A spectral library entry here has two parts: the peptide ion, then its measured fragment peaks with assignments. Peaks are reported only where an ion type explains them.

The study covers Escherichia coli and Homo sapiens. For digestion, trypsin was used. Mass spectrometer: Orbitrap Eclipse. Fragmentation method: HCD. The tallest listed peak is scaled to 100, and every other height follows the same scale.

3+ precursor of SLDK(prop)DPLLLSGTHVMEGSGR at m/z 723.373
110.071   9 imm. H, 173.128   79 a2, 175.119   16 y1, 183.149   13 PL-CO internal, 201.123   31 b2, 211.144   27 PL internal, 213.087   8 DP internal, 300.155   31 DK(prop) internal, 316.150   9 b3, 324.228   22 PLL internal
326.171   18 DPL internal, 371.229   10 LLSG internal, 376.194   11 y4, 415.182   36 DK(prop)D internal, 439.256   12 DPLL internal, 559.256   20 y11^2, 615.297   11 b5, 615.799   21 y12^2, 636.277   23 y6, 672.340   21 y13^2
728.883   10 y14^2, 735.345   16 y7, 768.405   10 y15-H2O^2, 777.409   100 y15^2, 834.922   40 y16^2, 872.403   14 y8, 926.981   9 y17^2, 927.483   11 y17^2 M+1, 984.494   22 y18^2, 1030.472   32 y10
1117.503   63 y11, 1230.587   50 y12, 1343.672   18 y13
Confidence: good

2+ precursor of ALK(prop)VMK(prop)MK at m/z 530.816
84.081   26 imm. K-NH3, 86.096   100 imm. L/I, 129.102   31 y1-H2O, 130.086   9 y1-NH3, 147.113   16 y1, 157.134   33 a2, 185.129   13 b2, 369.250   17 b3, 392.241   12 b6^2, 438.757   9 y6^2
462.275   10 y3, 593.316   19 y4, 692.384   29 y5, 876.503   21 y6
Confidence: good